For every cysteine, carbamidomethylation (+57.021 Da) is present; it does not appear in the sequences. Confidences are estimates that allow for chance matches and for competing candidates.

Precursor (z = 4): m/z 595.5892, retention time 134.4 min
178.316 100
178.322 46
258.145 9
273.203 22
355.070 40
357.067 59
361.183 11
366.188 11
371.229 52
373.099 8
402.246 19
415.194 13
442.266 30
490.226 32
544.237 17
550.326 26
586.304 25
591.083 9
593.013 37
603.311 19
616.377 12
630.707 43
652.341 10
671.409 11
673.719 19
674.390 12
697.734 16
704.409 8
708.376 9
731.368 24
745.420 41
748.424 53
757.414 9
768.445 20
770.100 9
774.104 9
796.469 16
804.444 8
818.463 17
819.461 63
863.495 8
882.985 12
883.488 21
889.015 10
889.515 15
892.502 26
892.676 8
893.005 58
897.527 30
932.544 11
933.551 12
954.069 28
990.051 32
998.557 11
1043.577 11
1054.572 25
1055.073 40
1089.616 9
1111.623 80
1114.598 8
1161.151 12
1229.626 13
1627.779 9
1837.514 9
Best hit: RVETLEDLKQLPILGALEADR (secure, 99%)
Chemical formula: C104H179N29O34; Calculated monoisotopic mass: 2378.3169 Da; Mass error: +4.5 ppm; Share of listed intensity explained: 40%; Backbone bonds with an ion: 11 of 20; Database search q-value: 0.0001; Measured neutral mass: 2378.328 Da; Residues the ladder does not order: R1-V2, T4-L5, D7-L8, K9-I13, G15-A16, A19-D20
Annotation:
y3 +ADR	361.18
y4 +E	490.23
y5 +L	603.31
y7 +GA	731.37
y7++	366.19
z13++	704.41
z15++ +DL	818.46
z16++ +E	882.99
z18++ +TL	990.05
b13++	768.45
b14+++ +L	550.33
b16++ +GA	889.02
b16+++	593.01
b17+++ +L	630.71
b18+++ +E	673.72
c2 +RV	273.20
c3 +E	402.25
c5 +TL	616.38
c6 +E	745.42
c16++	897.53
c17++ +L	954.07
c20++ +EAD	1111.62
precursor-H2O++++	591.08
z16++ M+1	883.49
b16++ M+1	889.52

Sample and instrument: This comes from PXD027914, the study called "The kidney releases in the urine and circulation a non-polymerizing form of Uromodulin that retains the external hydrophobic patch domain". Sample details: organism: Homo sapiens; method: Orbitrap Fusion Lumos, trypsin digest, EThcD. Proteins were cut into peptides with trypsin. Fragmentation | EThcD.